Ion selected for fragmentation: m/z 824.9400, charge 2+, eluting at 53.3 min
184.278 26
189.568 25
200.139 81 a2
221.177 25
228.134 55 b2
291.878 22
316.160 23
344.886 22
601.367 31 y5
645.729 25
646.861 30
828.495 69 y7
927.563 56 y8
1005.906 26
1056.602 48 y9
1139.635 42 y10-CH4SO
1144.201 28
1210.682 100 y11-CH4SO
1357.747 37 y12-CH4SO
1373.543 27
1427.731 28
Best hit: NLFAM[Oxidation]EVNILAEIR
Conf.: 90%
PTMs: oxidation on M5 | Calculated monoisotopic mass: 1647.8654 Da | Precursor error: +0.0 ppm | Backbone bonds with an ion: 5 of 13 | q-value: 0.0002 | Neutral mass: 1647.865 Da

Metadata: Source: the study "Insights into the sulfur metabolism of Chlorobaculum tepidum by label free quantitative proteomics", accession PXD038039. The sample was obtained from Chlorobaculum tepidum TLS. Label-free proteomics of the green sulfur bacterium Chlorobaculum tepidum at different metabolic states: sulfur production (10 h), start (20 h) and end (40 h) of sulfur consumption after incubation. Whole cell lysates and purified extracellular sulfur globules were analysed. Sample conditions: material: extracellular sulfur globules; time: 40 hours post incubation. Digested with trypsin. Which fragmentation method? HCD.